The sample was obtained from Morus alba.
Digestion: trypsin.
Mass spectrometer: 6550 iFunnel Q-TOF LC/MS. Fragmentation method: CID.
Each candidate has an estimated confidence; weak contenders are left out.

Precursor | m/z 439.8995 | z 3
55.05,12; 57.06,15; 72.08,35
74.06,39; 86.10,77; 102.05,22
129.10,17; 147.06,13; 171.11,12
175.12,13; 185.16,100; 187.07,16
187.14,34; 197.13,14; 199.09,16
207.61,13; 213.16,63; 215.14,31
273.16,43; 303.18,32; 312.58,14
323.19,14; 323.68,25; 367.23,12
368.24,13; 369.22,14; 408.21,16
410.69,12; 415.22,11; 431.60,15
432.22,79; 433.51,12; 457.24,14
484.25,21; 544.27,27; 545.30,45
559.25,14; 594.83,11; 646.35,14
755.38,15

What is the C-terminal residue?
It is arginine (R).

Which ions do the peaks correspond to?
175.12 [y1+ +R] | 303.18 [y2+ +Q] | 432.22 [y3+ +E] | 545.30 [y4+ +L] | 273.16 [y4++] | 646.35 [y5+ +T] | 323.68 [y5++] | 213.16 [b2+ +VI] | 207.61 [y3-H2O++] | 457.24 [y8-H2O++] | 544.27 [y10-H2O++] | 755.38 [b8-H2O+] | 185.16 [a2+] | 187.07 [internal-GE] | 197.13 [internal-TL-H2O] | 215.14 [internal-TL] | 72.08 [imm. V] | 74.06 [imm. T] | 86.10 [imm. L/I] | 102.05 [imm. E]

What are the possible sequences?
VIACVGETLEQR
Estimated probability: 99%
Not ruled out: nothing close

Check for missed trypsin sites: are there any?
Zero.

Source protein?
Triosephosphate isomerase (L484_025239, W9S4U6, Morus notabilis), residues 124 to 135 (shared; other genes: 1).

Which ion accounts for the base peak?
The ion a2+ accounts for m/z 185.16: the first 2 residues (VI), charge 1+, minus CO.